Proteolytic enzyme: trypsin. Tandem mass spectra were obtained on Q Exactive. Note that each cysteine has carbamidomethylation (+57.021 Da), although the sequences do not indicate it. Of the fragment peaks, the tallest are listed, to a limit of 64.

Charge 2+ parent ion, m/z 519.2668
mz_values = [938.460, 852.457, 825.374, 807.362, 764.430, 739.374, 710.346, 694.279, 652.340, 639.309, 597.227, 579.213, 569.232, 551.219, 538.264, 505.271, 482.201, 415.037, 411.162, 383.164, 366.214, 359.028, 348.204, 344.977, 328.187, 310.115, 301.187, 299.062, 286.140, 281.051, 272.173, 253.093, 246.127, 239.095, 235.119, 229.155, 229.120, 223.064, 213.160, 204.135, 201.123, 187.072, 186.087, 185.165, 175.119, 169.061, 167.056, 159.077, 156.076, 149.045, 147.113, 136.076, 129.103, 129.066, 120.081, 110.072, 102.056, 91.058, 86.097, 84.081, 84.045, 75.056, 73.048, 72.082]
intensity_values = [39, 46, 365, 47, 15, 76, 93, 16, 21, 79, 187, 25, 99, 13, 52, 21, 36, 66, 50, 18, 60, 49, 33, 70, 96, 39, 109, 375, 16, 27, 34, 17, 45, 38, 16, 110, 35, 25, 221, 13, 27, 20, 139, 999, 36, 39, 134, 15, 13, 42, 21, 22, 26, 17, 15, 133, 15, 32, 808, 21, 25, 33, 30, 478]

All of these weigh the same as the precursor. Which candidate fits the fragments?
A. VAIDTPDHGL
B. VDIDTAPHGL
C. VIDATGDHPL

Option C. Matched b and y ions per candidate: 3 for A, 3 for B and 9 for C.

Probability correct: 0.99
Ions assigned: 72.08 = V immonium; 86.10 = L/I immonium; 110.07 = H immonium; 159.08 = internal-TG; 185.17 = a2+; 187.07 = internal-DA; 201.12 = internal-ID-CO; 213.16 = b2+; 229.12 = internal-ID; 229.16 = y2+; 235.12 = internal-HP; 253.09 = internal-DH; 310.12 = internal-GDH; 328.19 = b3+; 348.20 = y3-H2O+; 366.21 = y3+; 411.16 = internal-TGDH; 538.26 = y5+; 639.31 = y6+; 710.35 = y7+; 807.36 = y8-H2O+; 825.37 = y8+; 938.46 = y9+